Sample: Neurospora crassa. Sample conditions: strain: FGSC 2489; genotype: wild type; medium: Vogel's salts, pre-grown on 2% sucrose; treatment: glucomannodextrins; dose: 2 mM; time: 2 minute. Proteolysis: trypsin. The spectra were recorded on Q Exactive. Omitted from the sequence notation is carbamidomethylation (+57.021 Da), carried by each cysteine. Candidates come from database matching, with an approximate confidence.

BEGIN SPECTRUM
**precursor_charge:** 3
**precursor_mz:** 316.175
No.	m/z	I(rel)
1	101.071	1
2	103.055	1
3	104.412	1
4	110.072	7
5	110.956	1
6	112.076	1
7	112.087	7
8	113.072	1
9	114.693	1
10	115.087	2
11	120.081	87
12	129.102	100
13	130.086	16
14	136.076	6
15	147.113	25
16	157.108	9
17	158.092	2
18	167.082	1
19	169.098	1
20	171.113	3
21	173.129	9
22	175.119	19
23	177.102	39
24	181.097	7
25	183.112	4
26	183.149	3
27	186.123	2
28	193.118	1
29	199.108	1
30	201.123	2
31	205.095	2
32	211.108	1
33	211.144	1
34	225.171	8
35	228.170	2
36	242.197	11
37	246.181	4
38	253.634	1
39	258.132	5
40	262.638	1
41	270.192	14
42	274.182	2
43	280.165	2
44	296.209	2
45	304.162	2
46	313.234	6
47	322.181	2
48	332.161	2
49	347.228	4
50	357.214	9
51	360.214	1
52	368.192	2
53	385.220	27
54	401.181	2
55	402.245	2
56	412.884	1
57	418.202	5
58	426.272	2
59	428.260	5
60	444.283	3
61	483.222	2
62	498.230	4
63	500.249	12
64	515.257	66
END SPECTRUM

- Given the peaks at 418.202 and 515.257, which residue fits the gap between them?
  The separation is 97.055, consistent with proline (P) at residue mass 97.053.

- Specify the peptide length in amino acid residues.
  The peptide is 8 residues long.

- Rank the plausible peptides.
    GFVKPNER, 0.99

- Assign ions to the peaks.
  y1 at 175.119, y3 at 418.202, y4 at 515.257, y4++ at 258.132, b2 at 205.095, b3 at 304.162, b6++ at 322.181, y1-H2O at 157.108, y1-NH3 at 158.092, y3-NH3 at 401.181, y4-NH3 at 498.230, a2 at 177.102, int VK at 228.170, imm R-NH3 at 112.087, imm F at 120.081

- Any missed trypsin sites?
  Missed sites: 0.

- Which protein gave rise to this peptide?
  proteasome endopeptidase complex (pcb-2, Q7SDF7), residues 217 to 224.

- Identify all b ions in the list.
  b2, b3 and b6.

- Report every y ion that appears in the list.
  y1, y3 and y4.